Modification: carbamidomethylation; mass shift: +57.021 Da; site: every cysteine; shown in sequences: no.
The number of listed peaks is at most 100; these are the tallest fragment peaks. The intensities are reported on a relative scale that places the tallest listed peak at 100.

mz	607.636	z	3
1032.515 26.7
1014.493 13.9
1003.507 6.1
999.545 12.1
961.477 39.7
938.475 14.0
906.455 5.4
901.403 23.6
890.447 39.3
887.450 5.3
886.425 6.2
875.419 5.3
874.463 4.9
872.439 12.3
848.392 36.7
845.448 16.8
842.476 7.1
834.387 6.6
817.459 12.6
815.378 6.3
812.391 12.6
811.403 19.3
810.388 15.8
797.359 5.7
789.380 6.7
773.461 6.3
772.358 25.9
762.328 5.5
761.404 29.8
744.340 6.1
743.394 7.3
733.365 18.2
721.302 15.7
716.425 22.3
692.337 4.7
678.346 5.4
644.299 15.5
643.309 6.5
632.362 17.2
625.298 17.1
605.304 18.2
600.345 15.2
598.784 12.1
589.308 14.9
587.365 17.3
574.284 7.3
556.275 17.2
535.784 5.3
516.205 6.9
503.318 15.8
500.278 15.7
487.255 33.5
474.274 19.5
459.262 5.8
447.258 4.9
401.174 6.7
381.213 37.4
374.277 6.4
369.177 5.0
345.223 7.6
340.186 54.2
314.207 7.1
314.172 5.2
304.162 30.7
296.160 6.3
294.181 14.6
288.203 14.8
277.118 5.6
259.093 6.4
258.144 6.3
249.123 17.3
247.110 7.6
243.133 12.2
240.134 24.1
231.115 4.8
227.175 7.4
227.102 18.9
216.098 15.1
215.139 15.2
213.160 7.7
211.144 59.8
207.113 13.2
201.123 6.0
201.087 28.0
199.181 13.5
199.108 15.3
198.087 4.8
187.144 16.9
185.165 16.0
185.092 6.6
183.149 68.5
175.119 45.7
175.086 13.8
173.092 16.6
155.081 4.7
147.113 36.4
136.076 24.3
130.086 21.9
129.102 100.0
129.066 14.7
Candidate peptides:
1. [Delta:H(2)C(2)]-LAEFSSQAAEEEEKVK (fairly confident, 90%)
Modified residues: an acetaldehyde adduct on the N-terminus; Theoretical neutral mass: 1819.8840 Da; Share of listed intensity explained: 39%; Bond coverage: 12 of 15; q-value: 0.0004
Peak labels: 129.102 = y1-18, 130.086 = y1-17, 147.113 = y1, 183.149 = a2, 211.144 = b2, 340.186 = b3, 374.277 = y3, 459.262 = a4, 487.255 = b4, 503.318 = y4, 556.275 = b5-18, 574.284 = b5, 632.362 = y5, 643.309 = b6-18, 743.394 = y6-18, 761.404 = y6, 772.358 = b7-17, 789.380 = b7, 872.439 = y7-18, 890.447 = y7, 961.477 = y8, 1032.515 = y9

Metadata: The sample was sourced from Mus musculus. Conditions of this sample: material: whole brain lysate immunoprecipitate; treatment: anti-Gαo IP, GDP; dose: 100 µM nucleotide; extract: gel plug in-gel tryptic digest. The enzyme used for digestion was trypsin. The instrument used was Q Exactive Plus.